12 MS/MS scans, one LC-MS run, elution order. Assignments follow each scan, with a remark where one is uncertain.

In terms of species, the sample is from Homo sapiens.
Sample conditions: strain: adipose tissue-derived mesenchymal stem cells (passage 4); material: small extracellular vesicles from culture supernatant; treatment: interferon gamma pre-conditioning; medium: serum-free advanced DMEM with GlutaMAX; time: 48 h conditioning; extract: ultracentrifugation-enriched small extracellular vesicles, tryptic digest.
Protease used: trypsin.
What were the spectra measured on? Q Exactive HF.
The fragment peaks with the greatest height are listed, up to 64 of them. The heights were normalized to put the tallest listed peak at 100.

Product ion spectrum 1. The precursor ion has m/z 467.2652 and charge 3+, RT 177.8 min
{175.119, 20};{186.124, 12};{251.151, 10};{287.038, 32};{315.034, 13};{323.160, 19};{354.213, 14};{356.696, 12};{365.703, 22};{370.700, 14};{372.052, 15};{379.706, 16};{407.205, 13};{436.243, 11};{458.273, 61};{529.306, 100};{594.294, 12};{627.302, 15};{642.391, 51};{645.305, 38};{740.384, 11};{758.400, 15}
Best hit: [Formyl]-IQHHTLLASPVR [90%]
Modified residues: formylation on the N-terminus
Formula: C62H102N20O17
Matched intensity: 78%
Bonds covered: 7 of 11
Fragment matches:
y_5 529.306
y_4 458.273
y_6 642.391
b_5 645.305
y_1 175.119
b_5++ 323.160
b_6++ 379.706
b_5-H2O 627.302
b_6 758.400
y_3-NH3 354.213
b_6-H2O++ 370.700
b_3 407.205
y_3++ 186.124
b_7++ 436.243
b_6-H2O 740.384

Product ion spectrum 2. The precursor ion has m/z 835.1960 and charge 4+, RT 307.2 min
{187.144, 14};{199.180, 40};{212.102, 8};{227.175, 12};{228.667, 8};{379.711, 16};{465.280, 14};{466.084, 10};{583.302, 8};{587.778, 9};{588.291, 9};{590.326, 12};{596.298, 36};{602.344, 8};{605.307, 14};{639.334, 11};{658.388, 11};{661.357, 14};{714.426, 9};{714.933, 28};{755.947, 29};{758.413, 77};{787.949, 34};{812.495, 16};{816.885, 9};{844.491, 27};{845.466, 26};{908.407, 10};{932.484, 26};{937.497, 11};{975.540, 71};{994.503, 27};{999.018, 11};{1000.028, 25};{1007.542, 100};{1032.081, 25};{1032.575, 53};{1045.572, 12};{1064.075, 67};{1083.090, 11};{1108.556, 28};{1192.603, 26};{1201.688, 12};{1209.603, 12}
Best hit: no peptide assigned

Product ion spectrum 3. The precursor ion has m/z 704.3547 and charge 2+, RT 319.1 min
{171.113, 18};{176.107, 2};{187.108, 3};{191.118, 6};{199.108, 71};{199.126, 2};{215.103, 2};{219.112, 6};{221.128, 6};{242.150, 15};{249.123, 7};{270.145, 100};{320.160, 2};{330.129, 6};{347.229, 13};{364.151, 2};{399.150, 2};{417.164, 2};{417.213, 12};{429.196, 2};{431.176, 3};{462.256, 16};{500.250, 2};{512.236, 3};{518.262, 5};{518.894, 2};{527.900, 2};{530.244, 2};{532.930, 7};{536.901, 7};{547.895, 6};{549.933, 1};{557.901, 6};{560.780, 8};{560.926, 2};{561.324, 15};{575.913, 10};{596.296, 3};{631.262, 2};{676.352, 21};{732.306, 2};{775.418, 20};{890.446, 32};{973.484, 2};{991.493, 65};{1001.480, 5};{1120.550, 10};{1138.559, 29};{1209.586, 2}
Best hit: [Formyl]-GLAFTDVDVDSIK [90%]
Modified residues: formylation on the N-terminus
Formula: C62H98N14O23
Matched intensity: 88%
Bonds covered: 9 of 12
Fragment matches:
b_3 270.145
b_2 199.108
y_9 991.493
y_8 890.446
y_10 1138.559
y_6 676.352
y_7 775.418
a_2 171.113
y_4 462.256
a_3 242.150
y_5 561.324
y_3 347.229
b_4 417.213
y_10-H2O 1120.550
y_10-H2O++ 560.780
internal FT 249.123
internal AF 219.112
internal AF-CO 191.118
internal FT-CO 221.128
internal DVD 330.129
b_5 518.262
internal DV-CO 187.108
y_11-H2O++ 596.296
internal TDVD 431.176
y_9-H2O 973.484
internal DV 215.103
internal FTD 364.151
internal AFT 320.160
b_5-H2O 500.250
internal DVDV 429.196
internal DVDS 417.164

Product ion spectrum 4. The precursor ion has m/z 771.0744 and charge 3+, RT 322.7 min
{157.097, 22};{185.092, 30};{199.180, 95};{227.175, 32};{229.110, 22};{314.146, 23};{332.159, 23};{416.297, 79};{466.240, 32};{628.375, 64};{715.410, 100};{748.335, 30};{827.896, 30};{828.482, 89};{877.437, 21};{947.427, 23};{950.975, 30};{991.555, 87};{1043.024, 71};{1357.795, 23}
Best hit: LLPSFVS[Formyl]SENAFYLSPDIRK [20%]; or LLPSFVSS[Formyl]ENAFYLSPDIRK [20%]; or something else [60%]
Fragment matches, assuming the first:
y_6 715.410
a_2 199.180
y_7 828.482
y_8 991.555
y_3 416.297
y_18++ 1043.024
y_5 628.375
b_2 227.175
y_14++ 827.896
y_16++ 950.975
internal PS 185.092
internal PSF 332.159
internal PSF-H2O 314.146
internal PS-CO 157.097
y_15++ 877.437

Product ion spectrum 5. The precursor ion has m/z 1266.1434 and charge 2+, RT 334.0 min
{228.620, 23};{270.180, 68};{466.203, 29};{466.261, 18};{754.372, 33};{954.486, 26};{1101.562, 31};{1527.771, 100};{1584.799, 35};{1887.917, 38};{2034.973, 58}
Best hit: VGLVQFSD[Carbamidomethyl]TPVTEFSLNTYQTK [25%]; or VGLVQFSDTPVTE[Carbamidomethyl]FSLNTYQTK [15%]; or something else [60%]
Fragment matches, assuming the first:
y_13 1527.771
b_3 270.180
y_17 2034.973
y_16 1887.917
y_6 754.372
b_10 1101.562
y_8 954.486

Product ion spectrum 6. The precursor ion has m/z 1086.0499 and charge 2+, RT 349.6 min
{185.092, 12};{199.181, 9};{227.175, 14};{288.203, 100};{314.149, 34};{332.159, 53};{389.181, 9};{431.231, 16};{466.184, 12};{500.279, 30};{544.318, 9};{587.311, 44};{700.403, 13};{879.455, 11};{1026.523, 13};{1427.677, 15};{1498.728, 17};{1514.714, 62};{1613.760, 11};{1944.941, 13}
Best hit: not identified

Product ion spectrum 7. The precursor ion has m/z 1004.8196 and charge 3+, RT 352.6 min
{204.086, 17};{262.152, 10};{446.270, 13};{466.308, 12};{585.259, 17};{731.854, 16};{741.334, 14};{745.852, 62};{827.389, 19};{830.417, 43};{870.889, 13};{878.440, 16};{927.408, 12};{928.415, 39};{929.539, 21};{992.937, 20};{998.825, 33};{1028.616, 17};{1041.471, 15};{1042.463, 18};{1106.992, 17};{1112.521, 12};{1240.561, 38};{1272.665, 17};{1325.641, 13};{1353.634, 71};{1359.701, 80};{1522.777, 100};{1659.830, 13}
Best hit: C[Carbamidomethyl]DRN[Ammonia-loss]LVWNAGALHYSDEVEIIQGLTR [70%]; or something else [30%]
Fragment matches:
y_13 1522.777
y_12 1359.701
b_12 1353.634
b_13++ 745.852
y_14++ 830.417
b_16++ 928.415
b_11 1240.561
precursor-H2O+++ 998.825
y_8 929.539
b_17++ 992.937
b_14++ 827.389
b_18++ 1042.463
b_19++ 1106.992
y_11 1272.665
y_9 1028.616
b_10++ 585.259
y_15-NH3++ 878.440
b_8 1041.471
b_6 741.334
b_15++ 870.889
a_12 1325.641
y_4 446.270
y_14 1659.830
b_7 927.408

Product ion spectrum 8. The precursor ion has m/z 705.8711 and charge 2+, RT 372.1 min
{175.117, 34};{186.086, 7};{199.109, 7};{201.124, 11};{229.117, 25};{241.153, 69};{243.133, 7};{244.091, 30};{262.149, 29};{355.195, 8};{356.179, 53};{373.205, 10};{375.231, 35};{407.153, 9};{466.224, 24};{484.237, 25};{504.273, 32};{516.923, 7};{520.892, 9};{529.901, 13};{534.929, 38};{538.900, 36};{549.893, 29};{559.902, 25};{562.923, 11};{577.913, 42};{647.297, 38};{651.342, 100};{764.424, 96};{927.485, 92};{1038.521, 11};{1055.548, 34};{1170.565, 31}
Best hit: [Formyl]-VLDQYIFELSR [90%]
Modified residues: formylation on the N-terminus
Formula: C65H99N15O20
Matched intensity: 77%
Bonds covered: 9 of 10
Fragment matches:
y_5 651.342
y_6 764.424
y_7 927.485
b_2 241.153
b_3 356.179
b_5 647.297
y_3 375.231
y_8 1055.548
y_1 175.117
y_4 504.273
y_9 1170.565
internal DQ 244.091
y_2 262.149
b_4 484.237
internal LD 229.117
b_4-H2O 466.224
y_8-NH3 1038.521
internal LS 201.124
internal DQY 407.153
internal EL 243.133

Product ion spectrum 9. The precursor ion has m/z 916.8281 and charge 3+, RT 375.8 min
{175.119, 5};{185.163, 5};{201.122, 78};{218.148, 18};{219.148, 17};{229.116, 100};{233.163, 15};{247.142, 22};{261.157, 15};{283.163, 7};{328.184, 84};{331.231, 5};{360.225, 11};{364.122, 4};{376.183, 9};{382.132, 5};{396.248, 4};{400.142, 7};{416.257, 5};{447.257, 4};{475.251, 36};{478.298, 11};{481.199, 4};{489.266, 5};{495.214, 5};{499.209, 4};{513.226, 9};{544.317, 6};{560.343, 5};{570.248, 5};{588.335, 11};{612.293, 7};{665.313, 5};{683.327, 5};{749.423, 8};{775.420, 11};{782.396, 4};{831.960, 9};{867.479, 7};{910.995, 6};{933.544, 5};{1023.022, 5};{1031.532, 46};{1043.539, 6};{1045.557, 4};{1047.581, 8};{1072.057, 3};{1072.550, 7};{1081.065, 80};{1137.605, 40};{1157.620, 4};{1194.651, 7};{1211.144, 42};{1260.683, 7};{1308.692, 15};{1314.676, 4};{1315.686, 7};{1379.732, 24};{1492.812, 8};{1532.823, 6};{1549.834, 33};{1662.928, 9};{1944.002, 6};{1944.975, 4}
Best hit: DIVFLVD[Dehydrated]GSSALGLANFNAIRDFIAK [70%]; or DIVFLVDGS[Dehydrated]SALGLANFNAIRDFIAK [15%]
Fragment matches, assuming the first:
b_2 229.116
b_3 328.184
y_21++ 1081.065
a_2 201.122
y_20++ 1031.532
y_23++ 1211.144
y_22++ 1137.605
b_4 475.251
y_14 1549.834
y_12 1379.732
internal VF 247.142
y_2 218.148
internal VF-CO 219.148
internal FL-CO 233.163
y_11 1308.692
internal FL 261.157
y_4 478.298
b_5 588.335
y_14++ 775.420
internal IVF 360.225
y_15++ 831.960
y_15 1662.928
internal DFI 376.183
y_6 749.423
y_9 1047.581
y_13 1492.812
y_21-NH3++ 1072.550
y_16++ 867.479
y_10 1194.651
y_24++ 1260.683
y_17++ 910.995
y_3 331.231
y_8 933.544
y_20-NH3++ 1023.022
a_5 560.343
a_4 447.257
y_21-H2O++ 1072.057

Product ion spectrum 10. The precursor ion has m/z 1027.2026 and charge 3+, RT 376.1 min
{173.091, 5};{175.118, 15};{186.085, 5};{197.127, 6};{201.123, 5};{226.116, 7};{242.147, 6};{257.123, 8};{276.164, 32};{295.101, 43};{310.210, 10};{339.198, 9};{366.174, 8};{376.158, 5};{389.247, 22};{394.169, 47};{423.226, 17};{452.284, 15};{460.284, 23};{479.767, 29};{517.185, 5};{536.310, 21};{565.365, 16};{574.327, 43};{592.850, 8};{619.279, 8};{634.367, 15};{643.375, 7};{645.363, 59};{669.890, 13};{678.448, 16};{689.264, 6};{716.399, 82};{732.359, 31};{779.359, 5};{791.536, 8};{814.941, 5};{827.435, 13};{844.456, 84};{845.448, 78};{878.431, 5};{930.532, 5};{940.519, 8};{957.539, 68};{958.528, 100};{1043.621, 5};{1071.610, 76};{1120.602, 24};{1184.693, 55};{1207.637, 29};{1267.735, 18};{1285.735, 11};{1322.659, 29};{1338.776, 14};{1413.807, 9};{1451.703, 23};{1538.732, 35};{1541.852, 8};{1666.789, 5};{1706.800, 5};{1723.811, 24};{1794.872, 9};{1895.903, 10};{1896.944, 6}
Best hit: [Formyl]-EHVPQLLLLLTAGQSEDSYLQAANALTR [55%]; or something else [45%]
Fragment matches:
b_8 958.528
y_8 844.456
y_7 716.399
b_7 845.448
b_9 1071.610
y_9 957.539
y_6 645.363
b_10 1184.693
b_3 394.169
y_5 574.327
b_2 295.101
y_14 1538.732
y_2 276.164
b_6 732.359
y_12 1322.659
y_11 1207.637
b_8++ 479.767
y_16 1723.811
y_10 1120.602
y_13 1451.703
y_4 460.284
y_3 389.247
b_9++ 536.310
b_11-H2O 1267.735
b_7++ 423.226
internal PQLLLL 678.448
internal PQLLL 565.365
y_1 175.118
b_11-H2O++ 634.367
internal PQLL 452.284
b_12-H2O 1338.776
b_7-H2O 827.435
b_12-H2O++ 669.890
b_11 1285.735
y_18 1895.903
internal PQL 339.198
b_13 1413.807
internal AGQ 257.123
a_3 366.174
b_10++ 592.850
b_14 1541.852
b_5 619.279
b_8-H2O 940.519
b_11++ 643.375
internal PQ 226.116
internal QL 242.147
internal VP 197.127
y_15 1666.789
a_8 930.532
a_9 1043.621
internal TA 173.091
b_3-H2O 376.158
internal GQ 186.085
b_15++ 814.941

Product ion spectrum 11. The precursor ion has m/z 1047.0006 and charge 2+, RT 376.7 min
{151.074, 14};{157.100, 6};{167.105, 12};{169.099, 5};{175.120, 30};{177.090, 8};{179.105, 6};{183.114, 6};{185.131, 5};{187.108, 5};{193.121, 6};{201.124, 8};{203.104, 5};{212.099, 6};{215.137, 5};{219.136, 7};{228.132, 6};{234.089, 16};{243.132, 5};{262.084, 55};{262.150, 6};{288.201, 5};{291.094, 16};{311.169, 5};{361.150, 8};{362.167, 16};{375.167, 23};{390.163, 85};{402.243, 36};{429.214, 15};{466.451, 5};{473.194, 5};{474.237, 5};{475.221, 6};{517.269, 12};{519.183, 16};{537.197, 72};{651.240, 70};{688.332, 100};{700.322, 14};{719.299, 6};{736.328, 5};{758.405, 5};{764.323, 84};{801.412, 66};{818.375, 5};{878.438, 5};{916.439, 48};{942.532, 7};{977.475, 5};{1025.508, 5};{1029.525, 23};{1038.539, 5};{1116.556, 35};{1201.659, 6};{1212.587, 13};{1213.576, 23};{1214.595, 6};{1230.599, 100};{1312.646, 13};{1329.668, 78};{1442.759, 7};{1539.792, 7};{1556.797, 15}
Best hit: [Formyl]-DFVM[Oxidation]NLVNSLDIGNDNIR [90%]
Modified residues: formylation on the N-terminus and oxidation on M4
Formula: C88H141N25O32S
Matched intensity: 84%
Bonds covered: 15 of 17
Fragment matches:
y_6 688.332
y_11 1230.599
b_3 390.163
b_6 764.323
y_12 1329.668
b_4 537.197
b_5 651.240
y_7 801.412
internal M[Oxidation]N 262.084
y_8 916.439
y_3 402.243
y_10 1116.556
y_1 175.120
y_9 1029.525
internal M[Oxidation]NL 375.167
y_11-NH3 1213.576
b_2 291.094
b_4-H2O 519.183
a_3 362.167
internal M[Oxidation]N-CO 234.089
y_14 1556.797
b_6-CH4SO 700.322
y_11-H2O 1212.587
y_12-NH3 1312.646
y_4 517.269
internal VM[Oxidation]N 361.150
internal SL 201.124
y_13 1442.759
internal NL 228.132
y_2 288.201
a_6 736.328
internal VM[Oxidation]NL 474.237

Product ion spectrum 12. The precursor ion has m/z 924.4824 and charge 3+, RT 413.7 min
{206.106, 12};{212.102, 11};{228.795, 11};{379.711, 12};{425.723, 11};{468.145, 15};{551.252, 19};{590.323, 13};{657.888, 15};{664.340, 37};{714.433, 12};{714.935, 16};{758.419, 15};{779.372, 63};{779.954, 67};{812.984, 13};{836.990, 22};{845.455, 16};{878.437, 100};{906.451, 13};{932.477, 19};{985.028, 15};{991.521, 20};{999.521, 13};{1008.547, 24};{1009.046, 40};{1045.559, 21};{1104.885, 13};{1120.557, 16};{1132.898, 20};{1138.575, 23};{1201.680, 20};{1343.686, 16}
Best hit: ESIVTEELIVVTSYTLGQC[Carbamidomethyl]RQSEK picked at isotope +2 [60%]; or something else [40%]
Fragment matches:
y_15++ 878.437
y_13++ 779.372
y_17++ 991.521
y_19++ 1120.557